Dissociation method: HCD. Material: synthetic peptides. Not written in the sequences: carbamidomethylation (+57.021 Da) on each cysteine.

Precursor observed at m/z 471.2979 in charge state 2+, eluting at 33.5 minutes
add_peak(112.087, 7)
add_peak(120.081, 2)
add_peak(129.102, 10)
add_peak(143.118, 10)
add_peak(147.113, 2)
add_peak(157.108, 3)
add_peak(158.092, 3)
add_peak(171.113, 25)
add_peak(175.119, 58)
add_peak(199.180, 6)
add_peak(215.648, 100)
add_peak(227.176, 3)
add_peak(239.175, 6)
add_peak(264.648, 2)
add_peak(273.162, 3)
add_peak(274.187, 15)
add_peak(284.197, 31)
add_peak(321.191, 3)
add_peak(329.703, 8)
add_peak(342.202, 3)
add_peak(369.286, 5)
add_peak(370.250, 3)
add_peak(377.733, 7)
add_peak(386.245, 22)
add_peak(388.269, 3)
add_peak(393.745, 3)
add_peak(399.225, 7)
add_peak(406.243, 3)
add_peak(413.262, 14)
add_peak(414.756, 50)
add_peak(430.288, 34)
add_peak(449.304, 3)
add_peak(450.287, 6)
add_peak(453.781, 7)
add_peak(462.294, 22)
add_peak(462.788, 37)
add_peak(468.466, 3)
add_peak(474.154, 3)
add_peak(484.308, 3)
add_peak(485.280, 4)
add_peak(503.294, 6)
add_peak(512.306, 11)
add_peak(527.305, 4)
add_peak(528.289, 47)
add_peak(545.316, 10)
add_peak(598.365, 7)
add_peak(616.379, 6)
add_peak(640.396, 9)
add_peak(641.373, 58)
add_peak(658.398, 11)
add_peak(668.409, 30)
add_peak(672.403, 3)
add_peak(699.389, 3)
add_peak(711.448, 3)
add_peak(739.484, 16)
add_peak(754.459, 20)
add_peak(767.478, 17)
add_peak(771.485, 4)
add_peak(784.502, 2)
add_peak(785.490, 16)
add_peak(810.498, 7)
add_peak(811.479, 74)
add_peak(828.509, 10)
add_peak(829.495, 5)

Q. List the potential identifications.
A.
- LGLLDRVR (99%)

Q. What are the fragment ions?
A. 112.087: immonium R-NH3 | 143.118: a(2) | 157.108: y(1)-H2O | 158.092: y(1)-NH3 | 171.113: b(2) | 175.119: y(1) | 199.180: internal LL-CO | 227.176: internal LL | 264.648: y(4)-NH3++ | 273.162: y(4)++ | 274.187: y(2) | 284.197: b(3) | 321.191: y(5)-NH3++ | 329.703: y(5)++ | 342.202: internal LLD | 377.733: y(6)-NH3++ | 386.245: y(6)++ | 399.225: internal GLLD | 406.243: y(7)-NH3++ | 413.262: y(3)-NH3 | 414.756: y(7)++ | 430.288: y(3) | 462.294: precursor-H2O++ | 462.788: precursor-NH3++ | 512.306: b(5) | 527.305: y(4)-H2O | 528.289: y(4)-NH3 | 545.316: y(4) | 641.373: y(5)-NH3 | 658.398: y(5) | 668.409: b(6) | 739.484: a(7) | 754.459: y(6)-NH3 | 767.478: b(7) | 771.485: y(6) | 810.498: y(7)-H2O | 811.479: y(7)-NH3 | 828.509: y(7)

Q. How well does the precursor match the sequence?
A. The error is -0.6 ppm, given a calculated m/z of 471.2982.

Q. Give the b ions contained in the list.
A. b2, b3, b5, b6 and b7.